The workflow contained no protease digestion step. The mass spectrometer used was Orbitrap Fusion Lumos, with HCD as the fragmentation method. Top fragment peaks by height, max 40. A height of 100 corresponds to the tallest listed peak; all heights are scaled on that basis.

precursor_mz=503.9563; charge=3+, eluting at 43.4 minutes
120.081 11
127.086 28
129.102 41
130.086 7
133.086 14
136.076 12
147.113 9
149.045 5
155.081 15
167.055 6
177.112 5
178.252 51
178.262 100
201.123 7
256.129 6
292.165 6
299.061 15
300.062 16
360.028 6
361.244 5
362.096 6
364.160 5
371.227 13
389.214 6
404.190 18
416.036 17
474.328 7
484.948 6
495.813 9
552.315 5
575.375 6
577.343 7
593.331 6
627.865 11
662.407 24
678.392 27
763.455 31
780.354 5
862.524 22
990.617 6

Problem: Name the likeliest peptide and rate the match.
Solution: GPTTYKVTSTLTIK
Confidence: almost certain

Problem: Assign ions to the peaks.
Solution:
- y1, 147.113
- y3, 361.244
- y4, 474.328
- y5, 575.375
- y6, 662.407
- y7, 763.455
- y8, 862.524
- y9, 990.617
- y9++, 495.813
- y10++, 577.343
- y11++, 627.865
- y12++, 678.392
- y13+++, 484.948
- b2, 155.081
- b3, 256.129
- y1-H2O, 129.102
- y1-NH3, 130.086
- a2, 127.086
- immonium Y, 136.076